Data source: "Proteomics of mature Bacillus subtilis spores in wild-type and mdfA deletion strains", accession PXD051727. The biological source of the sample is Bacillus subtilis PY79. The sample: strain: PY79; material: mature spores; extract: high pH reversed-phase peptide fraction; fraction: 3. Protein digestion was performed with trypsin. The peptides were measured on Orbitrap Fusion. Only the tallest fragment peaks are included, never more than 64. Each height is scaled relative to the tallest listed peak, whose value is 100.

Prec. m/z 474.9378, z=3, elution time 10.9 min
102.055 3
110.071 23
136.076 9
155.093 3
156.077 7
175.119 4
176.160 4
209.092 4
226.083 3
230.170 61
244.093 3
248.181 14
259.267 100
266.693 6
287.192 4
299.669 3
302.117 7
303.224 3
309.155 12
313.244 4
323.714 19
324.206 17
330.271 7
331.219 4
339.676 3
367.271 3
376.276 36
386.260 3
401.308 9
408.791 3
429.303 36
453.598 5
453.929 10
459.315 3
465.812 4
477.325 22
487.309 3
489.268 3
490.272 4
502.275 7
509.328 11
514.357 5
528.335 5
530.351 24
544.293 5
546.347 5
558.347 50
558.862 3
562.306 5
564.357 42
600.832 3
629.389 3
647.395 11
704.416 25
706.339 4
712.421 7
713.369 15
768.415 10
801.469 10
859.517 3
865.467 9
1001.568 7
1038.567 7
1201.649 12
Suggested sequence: K[TMT6plex]AEPGM[Oxidation]STK[TMT6plex]
Certainty: 95%
Formula: C55[13C]8H109N13[15N]2O19S
Calculated monoisotopic mass: 1421.7954 Da
Explained intensity: 50%
Backbone bonds with an ion: 7 of 8
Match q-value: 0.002
Species: Bacillus subtilis
Observed mass: 1421.792 Da
Annotated peaks:
102.055: immonium E
230.170: cleaved tag
302.117: internal PGM[Oxidation]
330.271: a1
376.276: y1
401.308: a2
429.303: b2
459.315: y2-H2O
477.325: y2
530.351: a3
546.347: y3-H2O
558.347: b3
564.357: y3
647.395: y4-CH4SO
704.416: y5-CH4SO
712.421: b5
768.415: y5
801.469: y6-CH4SO
865.467: y6